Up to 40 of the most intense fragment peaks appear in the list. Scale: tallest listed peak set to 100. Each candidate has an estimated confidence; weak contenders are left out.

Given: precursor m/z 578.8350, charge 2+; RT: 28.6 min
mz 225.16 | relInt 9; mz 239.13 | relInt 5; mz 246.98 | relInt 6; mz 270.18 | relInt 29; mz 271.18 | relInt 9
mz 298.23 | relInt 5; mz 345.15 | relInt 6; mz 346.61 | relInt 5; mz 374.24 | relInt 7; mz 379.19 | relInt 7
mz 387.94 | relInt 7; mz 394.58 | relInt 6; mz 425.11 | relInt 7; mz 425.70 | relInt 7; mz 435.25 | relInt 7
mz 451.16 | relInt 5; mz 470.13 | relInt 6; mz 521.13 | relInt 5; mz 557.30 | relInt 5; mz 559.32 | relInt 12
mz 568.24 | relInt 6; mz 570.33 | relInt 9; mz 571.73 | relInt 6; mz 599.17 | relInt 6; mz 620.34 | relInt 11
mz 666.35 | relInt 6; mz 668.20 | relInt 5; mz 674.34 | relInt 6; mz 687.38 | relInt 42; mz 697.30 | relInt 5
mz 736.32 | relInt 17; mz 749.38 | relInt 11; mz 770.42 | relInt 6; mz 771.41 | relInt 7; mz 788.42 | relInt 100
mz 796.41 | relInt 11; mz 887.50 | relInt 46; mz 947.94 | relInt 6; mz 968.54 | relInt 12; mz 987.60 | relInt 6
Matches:
#1 VAVVTGANAGIGK (strong, 90%)
Modifications: none | Elemental formula: C50H89N15O16 | Error: -4.9 ppm | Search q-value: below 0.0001 | Protein: NADP-retinol dehydrogenase (RDH11, A0AAA9T8I6) | Protein positions: 160-172 | Residues the ladder does not order: V1-V3, G6-A7, N8-A9, G10-K13
Interpreted peaks:
  788.42 y9
  887.50 y10
  687.38 y8
  270.18 b3
  559.32 y6
  968.54 y11-H2O
  570.33 precursor-NH3 2+
  374.24 y4
  771.41 y9-NH3
  435.25 y10-H2O 2+
  770.42 y9-H2O

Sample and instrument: The material is from Bos taurus. Sample details: strain: Holstein (donor dams); material: pooled embryos; setting: developed in vivo; time: blastocyst. The peptides come from proteins digested with trypsin. These spectra were measured on timsTOF Pro.